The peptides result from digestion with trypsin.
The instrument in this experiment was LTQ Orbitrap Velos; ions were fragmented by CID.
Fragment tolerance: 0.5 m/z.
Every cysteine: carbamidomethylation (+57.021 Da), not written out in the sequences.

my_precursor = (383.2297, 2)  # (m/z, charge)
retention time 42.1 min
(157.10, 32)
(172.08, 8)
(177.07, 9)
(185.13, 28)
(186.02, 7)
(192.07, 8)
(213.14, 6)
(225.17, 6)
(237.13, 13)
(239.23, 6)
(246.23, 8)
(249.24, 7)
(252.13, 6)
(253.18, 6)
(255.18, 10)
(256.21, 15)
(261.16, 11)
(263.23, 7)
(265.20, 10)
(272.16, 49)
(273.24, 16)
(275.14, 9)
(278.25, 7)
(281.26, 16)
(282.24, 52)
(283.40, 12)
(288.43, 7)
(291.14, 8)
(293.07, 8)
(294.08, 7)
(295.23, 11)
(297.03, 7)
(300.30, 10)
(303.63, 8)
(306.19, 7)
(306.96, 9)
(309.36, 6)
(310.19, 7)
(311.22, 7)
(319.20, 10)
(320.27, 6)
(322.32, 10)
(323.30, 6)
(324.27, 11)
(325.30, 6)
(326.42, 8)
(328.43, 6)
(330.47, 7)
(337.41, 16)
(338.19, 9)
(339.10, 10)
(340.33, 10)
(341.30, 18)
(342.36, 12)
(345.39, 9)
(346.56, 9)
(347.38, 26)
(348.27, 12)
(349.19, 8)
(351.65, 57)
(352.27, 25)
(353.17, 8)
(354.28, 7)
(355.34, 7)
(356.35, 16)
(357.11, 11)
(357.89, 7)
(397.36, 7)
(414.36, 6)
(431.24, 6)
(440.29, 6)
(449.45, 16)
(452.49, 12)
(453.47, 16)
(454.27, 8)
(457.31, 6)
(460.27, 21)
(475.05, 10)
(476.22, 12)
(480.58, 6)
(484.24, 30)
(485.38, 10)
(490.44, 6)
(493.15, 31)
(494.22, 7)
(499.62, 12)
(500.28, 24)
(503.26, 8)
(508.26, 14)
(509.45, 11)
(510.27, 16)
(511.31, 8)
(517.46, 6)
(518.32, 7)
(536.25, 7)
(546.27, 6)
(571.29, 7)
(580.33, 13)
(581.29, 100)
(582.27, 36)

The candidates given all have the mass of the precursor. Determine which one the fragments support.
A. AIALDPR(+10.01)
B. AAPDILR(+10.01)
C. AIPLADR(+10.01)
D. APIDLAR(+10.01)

Option A.

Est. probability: 99%
Assigned peaks: a2 (157.10); y1 or b2 (185.13); b3 (256.21); y2 (282.24); b5 (484.24); b5 isotope (485.38); y4 (510.27); y5 (581.29); y5 isotope (582.27)